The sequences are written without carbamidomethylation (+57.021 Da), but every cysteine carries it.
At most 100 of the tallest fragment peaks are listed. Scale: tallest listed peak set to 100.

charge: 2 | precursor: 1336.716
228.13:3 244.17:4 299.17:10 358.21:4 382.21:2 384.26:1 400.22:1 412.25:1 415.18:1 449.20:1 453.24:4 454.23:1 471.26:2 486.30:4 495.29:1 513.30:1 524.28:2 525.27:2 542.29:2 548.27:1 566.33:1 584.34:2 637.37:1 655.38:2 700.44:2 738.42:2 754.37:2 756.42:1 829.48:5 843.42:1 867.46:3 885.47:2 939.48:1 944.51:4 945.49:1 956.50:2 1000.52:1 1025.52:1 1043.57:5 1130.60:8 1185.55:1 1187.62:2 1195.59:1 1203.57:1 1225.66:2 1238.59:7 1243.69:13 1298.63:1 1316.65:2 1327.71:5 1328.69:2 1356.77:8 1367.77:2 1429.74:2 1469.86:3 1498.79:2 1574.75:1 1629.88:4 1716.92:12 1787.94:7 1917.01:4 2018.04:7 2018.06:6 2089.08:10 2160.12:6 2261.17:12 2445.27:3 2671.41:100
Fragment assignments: b2 (228.13); y2 (244.17); b3 (299.17); y3 (358.21); a4 (384.26); internal NAIT (400.22); b4 (412.25); y4 (486.30); b5-H2O (495.29); b5 (513.30); b6-H2O (566.33); b6 (584.34); b7-H2O (637.37); b7 (655.38); y6 (700.44); b8-H2O (738.42); b8 (756.42); y7 (829.48); b9-H2O (867.46); b9 (885.47); b10-NH3 (939.48); y8 (944.51); b10 (956.50); y18-H2O²⁺ (1000.52); b11-H2O (1025.52); y9 (1043.57); y10 (1130.60); b12-H2O (1185.55); y22²⁺ (1187.62); b12 (1203.57); y11 (1243.69); b13-H2O (1298.63); b13 (1316.65); p-H2O²⁺ (1327.71); y12 (1356.77); b14 (1429.74); y13 (1469.86); y15 (1716.92); y16 (1787.94); y17 (1917.01); y18 (2018.06); y19 (2089.08); y20 (2160.12); y21 (2261.17); y23 (2445.27)
Possible identities:
#1 INAITAATEASCLILSVDETIKNPK (secure)
Modified residues: only the fixed ones | Formula: C115H198N30O40S | Explained intensity: 54% | Bond coverage: 20 of 24 | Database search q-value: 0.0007

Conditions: Organism(s): Nematostella vectensis. Proteolytic enzyme: trypsin. Mass spectrometer: Q Exactive. The software merged each recognised isotope cluster into one peak at charge 1.